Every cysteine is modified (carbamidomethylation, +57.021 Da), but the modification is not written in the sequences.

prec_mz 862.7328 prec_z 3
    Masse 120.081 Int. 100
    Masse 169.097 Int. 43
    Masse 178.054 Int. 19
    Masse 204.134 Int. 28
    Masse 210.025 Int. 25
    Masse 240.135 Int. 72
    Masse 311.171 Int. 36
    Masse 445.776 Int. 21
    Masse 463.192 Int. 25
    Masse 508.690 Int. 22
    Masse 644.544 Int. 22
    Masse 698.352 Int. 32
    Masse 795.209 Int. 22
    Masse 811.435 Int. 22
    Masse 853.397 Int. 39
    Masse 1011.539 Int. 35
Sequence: APAAAGGDEISDDEFESLLDELHGK 0.90
Chemical formula: C110H168N28O44
Calculated mass: 2585.1769 Da
Bond coverage: 8 of 24
Labelled peaks:
F immonium 120.081
b2 169.097
y2 204.134
b3 240.135
b4 311.171
y6 698.352
y7 811.435
b10 853.397
y9 1011.539

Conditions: Protease used: trypsin. MS instrument: Orbitrap Fusion. The software merged each recognised isotope cluster into one peak at charge 1.